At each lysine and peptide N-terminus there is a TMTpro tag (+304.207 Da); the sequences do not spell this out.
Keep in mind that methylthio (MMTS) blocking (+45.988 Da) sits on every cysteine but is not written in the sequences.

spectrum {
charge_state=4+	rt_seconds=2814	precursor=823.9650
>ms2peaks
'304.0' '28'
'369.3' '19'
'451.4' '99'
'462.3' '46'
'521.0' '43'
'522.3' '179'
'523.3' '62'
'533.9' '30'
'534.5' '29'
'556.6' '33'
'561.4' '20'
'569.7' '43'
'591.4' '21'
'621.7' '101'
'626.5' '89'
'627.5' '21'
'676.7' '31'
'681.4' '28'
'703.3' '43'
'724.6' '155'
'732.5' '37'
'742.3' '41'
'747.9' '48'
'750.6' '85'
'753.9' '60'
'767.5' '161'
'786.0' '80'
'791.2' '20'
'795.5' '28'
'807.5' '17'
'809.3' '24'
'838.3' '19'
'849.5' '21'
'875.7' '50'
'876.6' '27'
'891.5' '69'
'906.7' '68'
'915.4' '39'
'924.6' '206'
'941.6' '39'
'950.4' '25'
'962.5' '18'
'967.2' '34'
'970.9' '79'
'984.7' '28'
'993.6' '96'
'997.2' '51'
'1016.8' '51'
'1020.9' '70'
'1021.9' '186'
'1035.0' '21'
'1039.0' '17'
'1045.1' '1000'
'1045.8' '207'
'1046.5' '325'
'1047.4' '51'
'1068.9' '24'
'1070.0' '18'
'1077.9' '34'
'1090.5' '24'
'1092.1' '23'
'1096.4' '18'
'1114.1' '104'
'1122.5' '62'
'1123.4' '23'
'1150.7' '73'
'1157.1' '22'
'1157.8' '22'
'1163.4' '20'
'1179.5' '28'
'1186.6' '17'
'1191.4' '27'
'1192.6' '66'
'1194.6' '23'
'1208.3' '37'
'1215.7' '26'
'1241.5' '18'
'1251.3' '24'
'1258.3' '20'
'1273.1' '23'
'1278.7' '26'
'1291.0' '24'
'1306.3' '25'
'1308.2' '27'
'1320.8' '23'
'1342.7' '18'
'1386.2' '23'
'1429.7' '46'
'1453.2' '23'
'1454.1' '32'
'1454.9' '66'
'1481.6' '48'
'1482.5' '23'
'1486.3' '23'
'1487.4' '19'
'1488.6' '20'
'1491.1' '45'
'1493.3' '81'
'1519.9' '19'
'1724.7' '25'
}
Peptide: GKEGSALTEGAKEEGGEEVAK (0.99)
Mods: only the fixed ones | Chemical formula: C117[13C]28H242N28[15N]8O48 | Mass error: +0.1 ppm | Matched intensity: 27% | Bonds covered: 6 of 20 | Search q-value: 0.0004 | Protein match: Band 4.1-like protein 3 (EPB41L3, Q9Y2J2) | Organism: Homo sapiens | Neutral mass: 3291.831 Da
Assignments: {"y1": 451.4, "y2": 522.3, "y2 isotope": 523.3, "y3": 621.7, "b7++ or y9++": 626.5, "b13+++": 724.6, "y4": 750.6, "b14+++": 767.5, "b19+++": 924.6, "y7": 993.6, "b12++ or y14++": 1021.9, "y8": 1122.5, "y8 isotope": 1123.4, "b14++": 1150.7}

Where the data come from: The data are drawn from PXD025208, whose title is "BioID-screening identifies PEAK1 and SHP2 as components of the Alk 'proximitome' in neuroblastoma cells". Sample origin: Homo sapiens. Streptavidin pull-down of biotinylated proteins, on-bead LysC/trypsin digestion, TMTpro 16-plex labelling, high-pH reversed-phase fractionation into 5 fractions; nanoLC C18 on Orbitrap Fusion Lumos, SPS-MS3 reporter quantitation. Experimental condition: strain: neuroblastoma cell line expressing inducible ALK-BirA*; material: cells; extract: streptavidin pull-down of biotinylated proteins. Digestion enzyme: trypsin. Which instrument and fragmentation? Orbitrap Fusion Lumos and CID. Fragment tolerance: 0.5 m/z.